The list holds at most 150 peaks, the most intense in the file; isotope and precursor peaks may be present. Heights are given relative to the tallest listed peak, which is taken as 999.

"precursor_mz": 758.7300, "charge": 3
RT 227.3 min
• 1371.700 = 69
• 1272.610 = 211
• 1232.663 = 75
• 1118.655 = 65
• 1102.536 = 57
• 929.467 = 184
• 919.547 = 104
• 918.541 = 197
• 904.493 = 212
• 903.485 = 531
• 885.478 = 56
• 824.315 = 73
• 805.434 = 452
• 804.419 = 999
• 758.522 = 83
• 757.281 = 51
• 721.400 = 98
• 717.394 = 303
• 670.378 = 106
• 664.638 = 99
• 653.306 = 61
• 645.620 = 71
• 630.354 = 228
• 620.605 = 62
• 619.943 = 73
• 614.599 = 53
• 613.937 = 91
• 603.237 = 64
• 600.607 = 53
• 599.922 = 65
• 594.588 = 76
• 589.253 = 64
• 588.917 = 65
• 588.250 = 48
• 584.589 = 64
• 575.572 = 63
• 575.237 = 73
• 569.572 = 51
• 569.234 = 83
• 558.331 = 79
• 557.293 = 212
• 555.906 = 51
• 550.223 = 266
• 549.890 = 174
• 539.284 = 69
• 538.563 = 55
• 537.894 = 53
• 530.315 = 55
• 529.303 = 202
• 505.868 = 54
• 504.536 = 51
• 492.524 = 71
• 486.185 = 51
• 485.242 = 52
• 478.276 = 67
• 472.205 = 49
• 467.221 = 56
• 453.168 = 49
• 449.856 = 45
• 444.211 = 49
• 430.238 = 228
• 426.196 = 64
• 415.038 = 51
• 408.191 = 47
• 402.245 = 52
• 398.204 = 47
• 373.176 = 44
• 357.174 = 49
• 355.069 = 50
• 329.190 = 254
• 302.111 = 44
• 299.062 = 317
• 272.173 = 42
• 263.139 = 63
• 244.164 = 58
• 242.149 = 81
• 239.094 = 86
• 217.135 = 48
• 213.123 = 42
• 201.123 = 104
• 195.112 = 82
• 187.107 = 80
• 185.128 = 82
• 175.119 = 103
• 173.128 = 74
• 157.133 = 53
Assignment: ALGSDIIMQLDDVVSSTVTGPR
Estimated probability: 99%
Modified residues: none; Calculated monoisotopic mass: 2273.1573 Da; Intensity explained: 49%; Bonds covered: 16 of 21; Species: Homo sapiens; Neutral mass: 2273.168 Da
Ion assignments: y1 at 175.119; y2 at 272.173; y3 at 329.190; y4 at 430.238; y5 at 529.303; y6 at 630.354; y7 at 717.394; y8 at 804.419; y9 at 903.485; b2 at 185.128; b3 at 242.149; b5 at 444.211; b6 at 557.293; b7 at 670.378; b9 at 929.467; b12 at 1272.610; b13 at 1371.700; y9-H2O at 885.478; b5-H2O at 426.196; b6-H2O at 539.284; a2 at 157.133; internal TV-CO at 173.128; internal VS at 187.107; internal TV at 201.123; internal QLD at 357.174; internal QLDD at 472.205; y9 13C at 904.493

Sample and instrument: The sample was taken from Homo sapiens. Sample details: material: cultured cells; medium: RPMI 1640 with 10% fetal calf serum. For these spectra the fragmentation method was HCD.